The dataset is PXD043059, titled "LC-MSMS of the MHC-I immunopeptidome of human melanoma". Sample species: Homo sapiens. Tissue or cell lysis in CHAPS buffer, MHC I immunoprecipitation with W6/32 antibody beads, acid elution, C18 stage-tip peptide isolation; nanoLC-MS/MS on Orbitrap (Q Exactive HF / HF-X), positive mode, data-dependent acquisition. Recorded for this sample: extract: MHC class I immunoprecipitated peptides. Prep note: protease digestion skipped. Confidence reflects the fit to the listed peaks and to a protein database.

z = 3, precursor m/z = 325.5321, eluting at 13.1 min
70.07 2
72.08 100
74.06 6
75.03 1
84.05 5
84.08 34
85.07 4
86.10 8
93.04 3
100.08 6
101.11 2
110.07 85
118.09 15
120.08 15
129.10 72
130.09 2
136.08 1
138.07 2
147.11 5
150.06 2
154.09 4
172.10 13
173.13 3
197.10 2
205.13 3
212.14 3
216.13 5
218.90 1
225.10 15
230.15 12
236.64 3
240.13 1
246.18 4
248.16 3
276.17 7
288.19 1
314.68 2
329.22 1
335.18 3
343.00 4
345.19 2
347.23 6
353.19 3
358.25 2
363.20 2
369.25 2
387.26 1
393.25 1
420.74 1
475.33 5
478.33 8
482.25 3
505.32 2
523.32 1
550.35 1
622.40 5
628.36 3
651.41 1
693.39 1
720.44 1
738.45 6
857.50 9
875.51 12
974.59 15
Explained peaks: 72.08 (imm V); 74.06 (imm T); 84.08 (imm K-NH3); 100.08 (y1-H2O); 101.11 (imm K); 110.07 (imm H); 118.09 (y1); 120.08 (imm F); 197.10 (a2); 212.14 (int. KT-H2O); 216.13 (int. SK); 225.10 (b2); 230.15 (int. KT); 246.18 (y2); 276.17 (int. KF); 314.68 (b5^2); 329.22 (y3-H2O); 335.18 (b3-H2O); 345.19 (int. SKF-H2O); 347.23 (y3); 353.19 (b3); 358.25 (int. KTK); 363.20 (int. SKF); 420.74 (b7-NH3^2); 475.33 (y4); 482.25 (b4-H2O); 505.32 (int. KFKT); 622.40 (y5); 628.36 (b5); 857.50 (b7); 974.59 (precursor)
Best candidate: HSKFKTKV [confident, 99%]
Modifications: none; Molecular formula: C45H75N13O11; Calculated monoisotopic mass: 973.5709 Da; Share of listed intensity explained: 67%; Bond coverage: 6 of 7; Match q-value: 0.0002; Protein: Transcription factor E2F7 (E2F7, Q96AV8); Species: Homo sapiens; Measured neutral mass: 973.574 Da